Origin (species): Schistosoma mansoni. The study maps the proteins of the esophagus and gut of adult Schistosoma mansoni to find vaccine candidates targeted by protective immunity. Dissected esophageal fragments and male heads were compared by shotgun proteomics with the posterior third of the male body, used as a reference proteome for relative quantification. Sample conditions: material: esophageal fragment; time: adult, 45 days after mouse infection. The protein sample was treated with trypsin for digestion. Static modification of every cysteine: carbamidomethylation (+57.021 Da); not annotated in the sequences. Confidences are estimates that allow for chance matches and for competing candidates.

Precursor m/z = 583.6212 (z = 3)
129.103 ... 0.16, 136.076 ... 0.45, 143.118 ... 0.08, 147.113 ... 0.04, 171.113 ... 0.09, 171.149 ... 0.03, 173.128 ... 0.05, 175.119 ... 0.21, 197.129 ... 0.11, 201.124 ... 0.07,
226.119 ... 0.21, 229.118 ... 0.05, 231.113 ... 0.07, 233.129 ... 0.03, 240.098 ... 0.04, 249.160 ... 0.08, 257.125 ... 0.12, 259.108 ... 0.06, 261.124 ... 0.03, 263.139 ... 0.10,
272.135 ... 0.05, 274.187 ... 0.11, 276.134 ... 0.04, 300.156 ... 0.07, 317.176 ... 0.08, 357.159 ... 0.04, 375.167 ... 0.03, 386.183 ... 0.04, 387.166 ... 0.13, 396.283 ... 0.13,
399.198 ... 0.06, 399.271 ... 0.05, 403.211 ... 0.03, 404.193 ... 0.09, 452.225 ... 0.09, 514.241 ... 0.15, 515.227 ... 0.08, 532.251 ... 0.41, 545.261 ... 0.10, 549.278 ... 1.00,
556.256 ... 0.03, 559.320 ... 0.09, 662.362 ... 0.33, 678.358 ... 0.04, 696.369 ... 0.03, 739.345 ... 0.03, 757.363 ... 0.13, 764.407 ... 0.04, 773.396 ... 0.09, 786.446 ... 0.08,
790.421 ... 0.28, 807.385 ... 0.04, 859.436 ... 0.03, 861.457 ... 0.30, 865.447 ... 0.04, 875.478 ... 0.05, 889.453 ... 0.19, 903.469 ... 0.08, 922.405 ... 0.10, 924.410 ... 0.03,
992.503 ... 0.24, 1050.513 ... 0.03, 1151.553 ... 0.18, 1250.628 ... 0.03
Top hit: QFQQPQMAQLPYNR - very high, 99%
PTMs: none | Molecular formula: C77H117N23O22S | Monoisotopic mass: 1747.8464 Da | Error: -2.7 ppm | Intensity explained: 63% | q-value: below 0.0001 | Precursor neutral mass: 1747.842 Da
Peak labels:
- 136.076: imm Y
- 175.119: y1
- 226.119: internal-QP
- 233.129: internal-PY-CO
- 257.125: internal-QQ
- 259.108: b2-NH3
- 261.124: internal-PY
- 272.135: y2-NH3
- 276.134: b2
- 357.159: internal-PQM
- 375.167: internal-PYN
- 386.183: b3-H2O
- 387.166: b3-NH3
- 404.193: b3
- 452.225: y3
- 514.241: b4-H2O
- 515.227: b4-NH3
- 532.251: b4
- 549.278: y4
- 556.256: internal-PQMAQ
- 662.362: y5
- 757.363: b6
- 773.396: y6-NH3
- 790.421: y6
- 861.457: y7
- 992.503: y8
Probably co-isolated: VAEVVVTKDDCLLMR/3 at m/z 583.31, with b2 171.113, b3 300.156, y6 807.385, y8 1050.513, y9 1151.553, y10 1250.628